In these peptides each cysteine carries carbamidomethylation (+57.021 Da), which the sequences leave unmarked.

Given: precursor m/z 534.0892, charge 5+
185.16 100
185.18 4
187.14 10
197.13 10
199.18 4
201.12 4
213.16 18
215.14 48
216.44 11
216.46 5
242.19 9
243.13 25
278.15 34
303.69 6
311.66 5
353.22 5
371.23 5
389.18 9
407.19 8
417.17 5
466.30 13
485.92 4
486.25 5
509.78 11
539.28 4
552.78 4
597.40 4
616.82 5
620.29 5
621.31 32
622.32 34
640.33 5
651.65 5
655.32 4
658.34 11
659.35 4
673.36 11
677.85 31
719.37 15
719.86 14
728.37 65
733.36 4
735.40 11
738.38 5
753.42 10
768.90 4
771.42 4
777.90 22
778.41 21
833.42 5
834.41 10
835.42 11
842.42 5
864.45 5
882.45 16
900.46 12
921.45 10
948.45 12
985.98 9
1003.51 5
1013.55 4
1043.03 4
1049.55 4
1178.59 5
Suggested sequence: VIEIKIEGTEVTLHRPNDSKEMK - 99%
Molecular formula: C115H196N32O38S; Precursor mass error: -0.5 ppm; Explained intensity: 69%; Bond coverage: 13 of 22; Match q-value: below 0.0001; From protein: Large ribosomal subunit protein uL6 (rplF, Q8DS28); Protein positions: 40-62; Protein's organism: Streptococcus mutans; Precursor neutral mass: 2665.410 Da
Interpreted peaks: a2 at 185.16, int. TL-CO at 187.14, int. TL-H2O at 197.13, int. VT at 201.12, b2 at 213.16, int. TL at 215.14, int. IK at 242.19, int. IE at 243.13, y2 at 278.15, y5^2 at 311.66, int. EIK-H2O at 353.22, int. EIK at 371.23, y3-H2O at 389.18, y3 at 407.19, y12^3 at 485.92, y12^3 M+1 at 486.25, y9^2 at 552.78, y10^2 at 621.31, y5 at 622.32, y11^2 at 677.85, y12-H2O^2 at 719.37, y12-NH3^2 at 719.86, y12^2 at 728.37, y13-H2O^2 at 768.90, y13^2 at 777.90, y14-H2O^2 at 833.42, y14^2 at 842.42, y16^2 at 921.45, y8 at 948.45, y17^2 at 985.98

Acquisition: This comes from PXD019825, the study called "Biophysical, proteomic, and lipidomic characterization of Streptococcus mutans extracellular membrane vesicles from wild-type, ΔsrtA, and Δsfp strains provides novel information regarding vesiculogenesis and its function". The sample is from Streptococcus mutans serotype C. Recorded for this sample: material: cytoplasmic membrane; medium: Terleckyj defined medium; genotype: srtA deletion. The sample was digested using trypsin. Tandem mass spectra were obtained on Q Exactive HF.